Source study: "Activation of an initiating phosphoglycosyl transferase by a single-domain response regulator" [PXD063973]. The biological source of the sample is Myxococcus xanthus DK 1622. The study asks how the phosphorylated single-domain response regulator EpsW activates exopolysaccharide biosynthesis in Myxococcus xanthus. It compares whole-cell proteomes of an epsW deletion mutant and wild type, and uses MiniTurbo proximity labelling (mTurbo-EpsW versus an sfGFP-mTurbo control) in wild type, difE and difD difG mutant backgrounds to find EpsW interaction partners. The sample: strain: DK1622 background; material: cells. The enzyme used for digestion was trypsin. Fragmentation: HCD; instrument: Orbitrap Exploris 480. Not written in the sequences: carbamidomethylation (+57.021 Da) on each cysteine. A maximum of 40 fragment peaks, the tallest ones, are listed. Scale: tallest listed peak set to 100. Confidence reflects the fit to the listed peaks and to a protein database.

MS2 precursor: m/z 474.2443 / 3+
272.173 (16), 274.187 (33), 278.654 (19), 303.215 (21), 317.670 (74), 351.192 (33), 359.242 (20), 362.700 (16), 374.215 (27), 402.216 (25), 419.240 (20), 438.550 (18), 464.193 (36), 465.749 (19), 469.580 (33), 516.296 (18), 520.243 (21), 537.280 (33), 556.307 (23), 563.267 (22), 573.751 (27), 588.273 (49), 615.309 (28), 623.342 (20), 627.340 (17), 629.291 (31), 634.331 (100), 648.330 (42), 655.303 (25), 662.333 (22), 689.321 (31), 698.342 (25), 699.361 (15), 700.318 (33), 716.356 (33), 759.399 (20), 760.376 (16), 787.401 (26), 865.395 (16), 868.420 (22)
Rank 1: RESIETAPYGAAR (fairly high, 90%)
Monoisotopic mass: 1419.7106 Da; Precursor mass error: +0.3 ppm; Share of listed intensity explained: 32%; Bond coverage: 5 of 12; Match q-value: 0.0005; Residues whose order the peaks leave open: R1-E5, G10-R13
Peaks accounted for: y6 = 634.331, y6^2 = 317.670, b6 = 716.356, y5 = 537.280, b5 = 615.309, y4 = 374.215, b7 = 787.401, b6-18 = 698.342, a7 = 759.399
Apparently also in the isolation window: LERDDAPAHFPR [z=3] - y2 = 272.173, y3 = 419.240, y5 = 627.340, b5 = 629.291, b8 = 868.420